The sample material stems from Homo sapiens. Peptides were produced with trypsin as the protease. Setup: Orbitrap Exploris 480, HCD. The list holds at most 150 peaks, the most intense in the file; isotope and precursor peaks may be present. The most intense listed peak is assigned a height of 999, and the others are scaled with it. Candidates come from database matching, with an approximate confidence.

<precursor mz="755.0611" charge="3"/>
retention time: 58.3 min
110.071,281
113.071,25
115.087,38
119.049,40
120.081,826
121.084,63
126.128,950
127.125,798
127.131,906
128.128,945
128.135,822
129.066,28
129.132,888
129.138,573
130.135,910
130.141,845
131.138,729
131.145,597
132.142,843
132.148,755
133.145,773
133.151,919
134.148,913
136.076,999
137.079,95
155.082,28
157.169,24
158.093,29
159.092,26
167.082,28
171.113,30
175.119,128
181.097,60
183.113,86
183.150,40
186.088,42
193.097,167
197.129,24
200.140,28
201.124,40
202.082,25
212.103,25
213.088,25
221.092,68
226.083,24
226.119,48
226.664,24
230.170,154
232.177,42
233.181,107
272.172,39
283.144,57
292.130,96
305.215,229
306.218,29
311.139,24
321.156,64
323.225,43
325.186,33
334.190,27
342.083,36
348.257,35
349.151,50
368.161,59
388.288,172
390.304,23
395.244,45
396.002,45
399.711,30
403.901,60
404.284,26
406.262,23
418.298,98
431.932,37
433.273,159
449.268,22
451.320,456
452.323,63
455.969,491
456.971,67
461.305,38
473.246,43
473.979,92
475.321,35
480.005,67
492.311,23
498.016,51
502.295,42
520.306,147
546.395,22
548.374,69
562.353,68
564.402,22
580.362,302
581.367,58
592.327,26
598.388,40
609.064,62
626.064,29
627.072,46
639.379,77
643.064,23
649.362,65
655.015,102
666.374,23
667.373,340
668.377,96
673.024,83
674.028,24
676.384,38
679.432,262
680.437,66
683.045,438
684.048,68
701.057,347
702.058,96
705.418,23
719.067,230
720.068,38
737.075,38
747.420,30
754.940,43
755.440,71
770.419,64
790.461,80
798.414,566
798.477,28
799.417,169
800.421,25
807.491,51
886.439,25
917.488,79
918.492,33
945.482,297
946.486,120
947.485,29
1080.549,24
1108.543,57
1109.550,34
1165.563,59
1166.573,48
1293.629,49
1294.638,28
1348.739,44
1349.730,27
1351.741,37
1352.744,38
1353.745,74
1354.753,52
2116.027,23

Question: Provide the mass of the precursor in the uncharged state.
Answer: Take the m/z, subtract 1.00728, multiply what remains by 3, and you get 2262.161 Da.

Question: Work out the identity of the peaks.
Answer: 451.32 (y1 +K[TMTpro]), 580.36 (y2 +E), 679.43 (y3 +V), 807.49 (y4 +Q), 433.27 (b1 +[TMTpro]-Q), 520.31 (b2 +S), 667.37 (b3 +F), 798.41 (b4 +M), 945.48 (b5 +F), 1108.54 (b6 +Y), 1165.56 (b7 +G), 1293.63 (b9 +AG), 562.35 (y2-H2O), 790.46 (y4-NH3), 395.24 (y4-H2O++), 502.30 (b2-H2O), 649.36 (b3-H2O), 492.31 (a2), 639.38 (a3), 770.42 (a4), 917.49 (a5), 1080.55 (a6), 129.07 (int(GA)), 186.09 (int(GAG)), 193.10 (int(YG-CO)), 221.09 (int(YG)), 283.14 (int(FY-CO)), 292.13 (int(YQ)), 311.14 (int(FY)), 349.15 (int(GYQ)), 368.16 (int(FYG)), 120.08 (Imm-F), 136.08 (Imm-Y), 305.22 (cleaved tag), 126.13 (reporter ion), 127.13 (reporter ion), 127.13 (reporter ion), 128.13 (reporter ion), 128.14 (reporter ion), 129.13 (reporter ion), 129.14 (reporter ion), 130.14 (reporter ion), 130.14 (reporter ion), 131.14 (reporter ion), 131.15 (reporter ion), 132.14 (reporter ion), 132.15 (reporter ion), 133.15 (reporter ion), 133.15 (reporter ion), 134.15 (reporter ion), 121.08 (Imm-F 13C), 137.08 (Imm-Y 13C), 306.22 (cleaved tag 13C), 452.32 (y1 13C), 581.37 (y2 13C), 668.38 (b3 13C), 680.44 (y3 13C), 799.42 (b4 13C), 800.42 (b4 13C2), 918.49 (a5 13C), 946.49 (b5 13C), 947.49 (b5 13C2), 1109.55 (b6 13C), 1166.57 (b7 13C), 1294.64 (b9 13C)

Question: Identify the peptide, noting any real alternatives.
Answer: [TMTpro]-QSFMFYGAGYQVEK[TMTpro]
Estimated confidence: very high

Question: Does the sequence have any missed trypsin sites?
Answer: Zero missed sites.

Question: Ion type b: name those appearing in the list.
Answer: b1, b2, b3, b4, b5, b6, b7 and b9.

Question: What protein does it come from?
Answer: Transmembrane protease serine 2 (TMPRSS2, O15393), residues 317 to 330.